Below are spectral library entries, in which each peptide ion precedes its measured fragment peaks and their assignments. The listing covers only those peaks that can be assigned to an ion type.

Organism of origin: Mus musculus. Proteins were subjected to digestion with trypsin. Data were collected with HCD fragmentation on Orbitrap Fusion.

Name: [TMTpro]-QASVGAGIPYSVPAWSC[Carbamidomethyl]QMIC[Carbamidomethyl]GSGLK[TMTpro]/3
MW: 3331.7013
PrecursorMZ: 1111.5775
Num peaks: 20
159.0922 14 imm W
233.1280 10 int PY-CO
261.1241 12 int PY
330.1451 32 int PYS-H2O
348.1571 14 int PYS
376.1299 11 int SC[Carbamidomethyl]Q
433.2757 19 b1
451.3215 36 y1
504.3154 11 b2
591.3445 18 b3
621.4286 16 y3
690.4117 17 b4
747.4351 12 b5
765.4804 37 y5
875.4942 62 b7
925.5131 40 y6
960.5852 17 a8
988.5778 100 b8
1038.5977 11 y7
1169.6338 16 y8
Chance of being right: 0.99

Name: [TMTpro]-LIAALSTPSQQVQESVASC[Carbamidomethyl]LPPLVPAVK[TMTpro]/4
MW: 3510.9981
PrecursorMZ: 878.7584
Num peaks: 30
141.1024 7 int PA-CO
169.0975 8 int PA
183.1495 5 int LP-CO
211.1443 9 int LP
258.1088 5 int QE
305.2165 4 cleaved tag
308.1974 18 int LPP
313.1512 6 int PSQ
359.7437 18 y4++
407.2660 28 int PPLV
418.3005 13 b1
441.2101 14 int PSQQ
451.3214 33 y1
531.3844 14 b2
540.2791 6 int PSQQV
550.3899 16 y2
562.8734 35 y8++
602.4215 19 b3
621.4272 9 y3
673.4593 32 b4
718.4808 100 y4
786.5430 29 b5
817.5502 8 y5
855.5636 13 b6-H2O
873.5744 17 b6
956.6123 32 b7-H2O
974.6222 21 b7
1027.6843 8 y7
1124.7371 23 y8
1513.8943 4 b12
Chance of being right: 0.99

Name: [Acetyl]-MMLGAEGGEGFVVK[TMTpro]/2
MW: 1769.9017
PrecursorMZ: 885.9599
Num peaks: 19
104.0531 33 imm M
120.0811 15 imm F
187.0717 9 int EG
244.0930 9 int EGG
302.1543 15 int MLG
305.0998 75 b2
305.2144 12 cleaved tag
390.1913 7 a3
418.1841 40 b3
451.3222 100 y1
475.2058 71 b4
546.2427 21 b5
550.3915 80 y2
649.4601 30 y3
675.2862 8 b6
796.5268 11 y4
853.5535 28 y5
1039.6135 13 y7
1096.6326 18 y8
Chance of being right: 0.99

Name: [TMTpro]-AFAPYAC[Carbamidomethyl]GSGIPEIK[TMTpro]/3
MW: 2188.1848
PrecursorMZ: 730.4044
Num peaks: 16
136.0760 16 imm Y
199.1080 13 int PE-CO
227.1031 27 int PE
305.2165 18 cleaved tag
376.2536 32 b1
395.7547 23 y4++
451.3218 64 y1
523.3222 23 b2
564.4071 40 y2
594.3599 94 b3
693.4492 14 y3
790.5026 100 y4
826.4799 11 a5
854.4768 37 b5
925.5136 46 b6
1286.6238 14 b10
Chance of being right: 0.99

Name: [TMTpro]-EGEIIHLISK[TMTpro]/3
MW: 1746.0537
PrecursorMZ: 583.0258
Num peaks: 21
110.0716 100 imm H
223.1559 11 int IH-CO
251.1510 12 int IH
305.2156 8 cleaved tag
434.2583 8 b1
451.2930 4 y5++
451.3229 22 y1
492.2803 45 b6++
538.3553 45 y2
548.8230 12 b7++
592.3281 5 a3
602.3094 5 b3-H2O
620.3240 54 b3
651.4392 55 y3
705.4141 16 a4
733.4091 86 b4
764.5245 33 y4
818.4980 10 a5
846.4930 97 b5
901.5795 9 y5
983.5475 6 b6
Chance of being right: 0.99

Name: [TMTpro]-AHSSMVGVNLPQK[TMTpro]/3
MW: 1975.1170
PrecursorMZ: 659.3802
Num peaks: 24
110.0714 12 imm H
300.6757 13 b3++
305.2154 11 cleaved tag
335.1863 56 b4-H2O++
338.7203 31 y3++
344.1916 57 b4++
376.2528 10 b1
400.7068 31 b5-H2O++
409.7122 53 b5++
451.3213 38 y1
459.2463 28 b6++
487.7572 86 b7++
513.3123 9 b2
537.2911 13 b8++
579.3792 13 y2
594.3127 17 b9++
600.3455 8 b3
676.4323 100 y3
687.3754 10 b4
789.5164 8 y4
818.4156 15 b5
917.4816 11 b6
974.5040 10 b7
1187.6157 9 b9
Chance of being right: 0.99